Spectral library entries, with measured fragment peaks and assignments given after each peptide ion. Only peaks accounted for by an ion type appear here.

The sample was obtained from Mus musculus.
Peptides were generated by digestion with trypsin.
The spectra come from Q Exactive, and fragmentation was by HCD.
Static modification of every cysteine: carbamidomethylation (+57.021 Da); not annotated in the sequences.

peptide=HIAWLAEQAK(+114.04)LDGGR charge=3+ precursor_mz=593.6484
517.272: 1.000 = y5
223.155: 0.975 = a2
289.162: 0.719 = y3
830.449: 0.715 = y7
759.410: 0.617 = y6
621.352: 0.613 = b5
404.189: 0.597 = y4
251.150: 0.588 = b2
692.386: 0.505 = b6
821.432: 0.445 = b7
508.267: 0.299 = b4
958.508: 0.287 = y8
258.123: 0.265 = int AW
159.091: 0.234 = imm. W
371.209: 0.229 = int IAW
201.087: 0.129 = int AE
1158.579: 0.121 = y10
1087.554: 0.120 = y9
949.490: 0.112 = b8
471.247: 0.105 = y8-NH3++
480.269: 0.104 = a4
322.186: 0.103 = b3
1271.672: 0.097 = y11
571.282: 0.094 = y10-NH3++
304.173: 0.089 = b3-H2O
175.119: 0.087 = y1
442.238: 0.075 = int QAK(+114.04)
Confidence: 99%

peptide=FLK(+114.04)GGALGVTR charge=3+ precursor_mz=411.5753
86.097: 1.000 = imm. L/I
432.256: 0.640 = y4
120.081: 0.318 = imm. F
175.119: 0.227 = y1
129.102: 0.163 = int GV-CO
276.166: 0.147 = y2
233.165: 0.115 = a2
428.225: 0.113 = int K(+114.04)GGA
87.056: 0.099 = int GG-CO
375.235: 0.096 = y3
688.379: 0.093 = b6
545.342: 0.086 = y5
115.050: 0.075 = int GG
157.134: 0.073 = int AL-CO
259.139: 0.068 = y2-NH3
185.128: 0.045 = int AL
730.420: 0.043 = y8
157.097: 0.033 = int GV
486.781: 0.032 = y9++
158.092: 0.018 = y1-NH3
673.394: 0.018 = y7
261.158: 0.018 = b2
560.322: 0.017 = b4
242.151: 0.015 = int GAL
243.146: 0.015 = b2-H2O
273.175: 0.014 = y5++
670.358: 0.013 = b6-H2O
357.188: 0.012 = int K(+114.04)GG
300.168: 0.011 = b5-H2O++
112.087: 0.011 = imm. R-NH3
Confidence: 99%

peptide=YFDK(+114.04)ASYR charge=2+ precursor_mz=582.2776
136.076: 1.000 = imm. Y
853.415: 0.737 = y6
283.144: 0.650 = a2
496.252: 0.321 = y4
120.081: 0.299 = imm. F
738.386: 0.234 = y5
1000.487: 0.201 = y7
500.747: 0.197 = y7++
425.215: 0.153 = y3
311.139: 0.126 = b2
175.118: 0.123 = y1
427.213: 0.078 = y6++
338.182: 0.047 = y2
369.698: 0.034 = y5++
426.163: 0.028 = b3
Confidence: 99%

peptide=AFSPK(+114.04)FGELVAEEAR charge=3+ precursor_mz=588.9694
575.279: 1.000 = y5
191.118: 0.609 = a2
674.347: 0.532 = y6
219.113: 0.365 = b2
504.243: 0.311 = y4
730.380: 0.272 = y12++
973.495: 0.243 = y9
1120.561: 0.227 = y10
787.426: 0.223 = y7
246.157: 0.221 = y2
786.418: 0.193 = int PK(+114.04)FGEL
375.199: 0.157 = y3
427.230: 0.156 = int SPK(+114.04)
673.330: 0.137 = int PK(+114.04)FGE
175.119: 0.130 = y1
306.145: 0.115 = b3
978.462: 0.096 = b8
340.199: 0.081 = int PK(+114.04)
487.266: 0.070 = int PK(+114.04)F
187.071: 0.039 = int GE
574.302: 0.038 = int FSPK(+114.04)
774.399: 0.036 = b6-H2O
171.113: 0.036 = int VA
773.902: 0.031 = y13++
1362.694: 0.030 = y11
201.087: 0.029 = int AE
721.377: 0.028 = y12-H2O++
143.118: 0.028 = int VA-CO
173.092: 0.027 = int AE-CO
235.108: 0.025 = int FS
960.449: 0.024 = b8-H2O
409.219: 0.024 = int SPK(+114.04)-H2O
681.851: 0.023 = y11++
Confidence: 99%

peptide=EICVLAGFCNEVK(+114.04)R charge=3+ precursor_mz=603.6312
133.043: 1.000 = imm. C(cam)
385.154: 0.826 = b3-H2O
215.139: 0.750 = a2
759.415: 0.539 = y5
516.328: 0.532 = y3
919.442: 0.491 = y6
645.368: 0.250 = y4
417.256: 0.209 = y2
1123.543: 0.208 = y8
460.224: 0.191 = y6++
654.336: 0.186 = y10++
1194.587: 0.171 = y9
597.307: 0.144 = b5-H2O
562.273: 0.142 = y8++
242.150: 0.123 = int LAG
Confidence: 99%